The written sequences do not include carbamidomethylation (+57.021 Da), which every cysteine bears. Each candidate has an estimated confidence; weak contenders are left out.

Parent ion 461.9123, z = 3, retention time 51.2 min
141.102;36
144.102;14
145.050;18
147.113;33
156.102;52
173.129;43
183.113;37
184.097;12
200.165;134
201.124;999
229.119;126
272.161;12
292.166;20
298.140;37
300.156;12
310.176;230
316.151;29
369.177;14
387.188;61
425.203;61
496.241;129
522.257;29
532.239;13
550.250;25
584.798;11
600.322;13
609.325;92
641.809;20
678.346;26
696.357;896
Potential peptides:
1. DQFNNHIQLVR (60%)
Measured neutral mass: 1382.715 Da
Explained peaks: none
Apparently also in the isolation window: DISLADYK, 2+, precursor 462.74. Ions: y(1) 147.11, b(2) 229.12, y(2) 310.18, b(3) 316.15, y(3) 425.20, y(4) 496.24, y(5) 609.33, y(6) 696.36

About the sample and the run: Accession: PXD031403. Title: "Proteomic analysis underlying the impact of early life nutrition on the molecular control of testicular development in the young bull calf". The sample derives from Bos taurus. The sample was digested using trypsin. The fragmentation method was HCD, and the measurements were made on Q Exactive.